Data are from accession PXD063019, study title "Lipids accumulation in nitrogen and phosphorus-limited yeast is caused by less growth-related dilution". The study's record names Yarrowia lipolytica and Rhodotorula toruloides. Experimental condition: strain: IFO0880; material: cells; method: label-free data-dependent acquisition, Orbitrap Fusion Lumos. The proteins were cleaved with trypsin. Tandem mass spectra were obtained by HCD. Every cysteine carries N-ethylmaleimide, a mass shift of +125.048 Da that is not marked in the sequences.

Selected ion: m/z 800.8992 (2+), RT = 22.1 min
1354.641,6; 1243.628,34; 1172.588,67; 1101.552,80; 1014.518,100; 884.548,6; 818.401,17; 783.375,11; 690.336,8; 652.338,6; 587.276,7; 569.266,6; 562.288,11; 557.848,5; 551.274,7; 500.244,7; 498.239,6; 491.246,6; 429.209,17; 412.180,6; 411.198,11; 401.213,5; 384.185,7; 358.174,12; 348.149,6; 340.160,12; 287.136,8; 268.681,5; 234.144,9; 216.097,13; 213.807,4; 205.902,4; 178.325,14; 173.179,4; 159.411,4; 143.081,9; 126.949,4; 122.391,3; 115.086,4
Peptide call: AASQAASPVQQAQESK [very strong]
Modified residues: none
Elemental formula: C65H109N21O26
Calculated monoisotopic mass: 1599.7853 Da
Bonds covered: 10 of 15
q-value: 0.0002
Protein's organism: Rhodotorula toruloides
Ions assigned: y9 (1014.518), y10 (1101.552), y11 (1172.588), y12 (1243.628), b5 (429.209), y7 (818.401), int SQ (216.097), b4 (358.174), b4-H2O (340.160), b5-H2O (411.198), y5 (562.288), b2 (143.081), y2 (234.144), int ASQ (287.136), y6 (690.336), b6 (500.244), y10^2+ (551.274), b7 (587.276), y13-NH3 (1354.641), int PVQQAQ (652.338), b7-H2O (569.266), b5-NH3 (412.180), y4 (491.246), a5 (401.213), a2 (115.086)